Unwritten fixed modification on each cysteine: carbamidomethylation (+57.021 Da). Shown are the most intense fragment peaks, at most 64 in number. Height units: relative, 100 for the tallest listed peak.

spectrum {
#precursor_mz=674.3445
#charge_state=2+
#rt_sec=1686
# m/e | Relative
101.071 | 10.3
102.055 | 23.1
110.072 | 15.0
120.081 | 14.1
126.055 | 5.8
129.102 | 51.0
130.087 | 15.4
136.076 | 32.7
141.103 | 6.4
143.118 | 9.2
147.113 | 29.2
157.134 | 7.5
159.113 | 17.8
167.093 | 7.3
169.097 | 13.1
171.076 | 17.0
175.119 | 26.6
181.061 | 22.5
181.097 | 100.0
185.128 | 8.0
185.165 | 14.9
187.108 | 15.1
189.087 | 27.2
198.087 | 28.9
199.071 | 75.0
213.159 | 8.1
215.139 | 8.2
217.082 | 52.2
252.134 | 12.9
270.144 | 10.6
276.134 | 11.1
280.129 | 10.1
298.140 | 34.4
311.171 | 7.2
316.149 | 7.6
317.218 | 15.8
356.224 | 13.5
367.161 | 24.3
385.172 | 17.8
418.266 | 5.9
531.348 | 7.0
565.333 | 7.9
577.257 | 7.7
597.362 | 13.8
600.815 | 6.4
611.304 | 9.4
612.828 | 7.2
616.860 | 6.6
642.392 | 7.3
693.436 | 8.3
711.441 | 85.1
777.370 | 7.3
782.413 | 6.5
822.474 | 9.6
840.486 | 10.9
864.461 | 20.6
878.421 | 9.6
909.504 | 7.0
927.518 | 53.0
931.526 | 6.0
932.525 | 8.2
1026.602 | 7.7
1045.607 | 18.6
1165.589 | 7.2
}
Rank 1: VLEQTSLDETGR, fairly confident
Modifications: none
Formula: C55H94N16O23
Calculated mass: 1346.6678 Da
Explained intensity: 9%
Bond coverage: 5 of 11
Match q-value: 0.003
Protein match: Galactosyl transferase (PHATRDRAFT_46140, B7G071)
Protein positions: 324-335
Organism: Phaeodactylum tricornutum
Peak annotations:
m/z 175.119: y1 +R
m/z 577.257: y5
m/z 777.370: y7 +SL
m/z 878.421: y8 +T
m/z 213.159: b2 +VL
m/z 185.165: a2
m/z 101.071: Imm-Q
m/z 102.055: Imm-E

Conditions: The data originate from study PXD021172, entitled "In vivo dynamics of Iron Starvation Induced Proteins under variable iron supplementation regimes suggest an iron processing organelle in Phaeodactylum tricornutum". The sample derives from Phaeodactylum tricornutum. Recorded for this sample: material: cells. The proteins were cleaved with trypsin. MS instrument: Q Exactive Plus.